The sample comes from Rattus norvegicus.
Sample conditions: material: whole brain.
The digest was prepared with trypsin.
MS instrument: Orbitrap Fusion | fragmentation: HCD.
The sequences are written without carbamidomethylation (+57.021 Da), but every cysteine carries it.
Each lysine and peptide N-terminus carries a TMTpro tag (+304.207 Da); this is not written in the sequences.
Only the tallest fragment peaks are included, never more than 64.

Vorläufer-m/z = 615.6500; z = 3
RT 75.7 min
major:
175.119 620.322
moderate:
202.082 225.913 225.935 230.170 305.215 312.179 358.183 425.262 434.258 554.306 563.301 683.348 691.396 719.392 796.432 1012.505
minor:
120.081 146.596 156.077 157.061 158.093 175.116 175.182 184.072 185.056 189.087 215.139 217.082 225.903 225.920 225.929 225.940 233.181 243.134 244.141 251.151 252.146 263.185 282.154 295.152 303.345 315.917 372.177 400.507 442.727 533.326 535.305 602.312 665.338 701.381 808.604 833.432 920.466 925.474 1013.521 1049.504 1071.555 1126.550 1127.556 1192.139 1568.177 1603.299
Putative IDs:
  EEGVNSELEELHR	confident, 99%
Mods: only the fixed ones
Calculated mass: 1843.9237 Da
Matched intensity: 77%
Backbone bonds with an ion: 12 of 12
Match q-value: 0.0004
Source protein: Rab11 family-interacting protein 5 (Rab11fip5, A0A0G2K1W1)
Residues: 936-948
Protein's organism: Rattus norvegicus
Order not fixed by the main ion series: none
Marked peaks: 620.32 (b3) | 175.12 (y1) | 434.26 (b1) | 796.43 (y6) | 719.39 (b4) | 683.35 (y5) | 554.31 (y4) | 691.40 (a4) | 563.30 (b2) | 425.26 (y3) | 312.18 (y2) | 305.22 (tag ion) | 1012.51 (y8) | 202.08 (internal NS) | 184.07 (internal NS-18) | 217.08 (internal SE) | 833.43 (b5) | 925.47 (y7) | 920.47 (b6) | 215.14 (internal EL-28) | 158.09 (y1-17) | 243.13 (internal EL) | 1127.56 (y9 isotope) | 665.34 (y5-18) | 1126.55 (y9) | 602.31 (b3-18) | 189.09 (internal SE-28) | 251.15 (internal LH) | 1049.50 (b7) | 295.15 (y2-17) | 535.31 (a2) | 701.38 (b4-18) | 372.18 (internal ELE)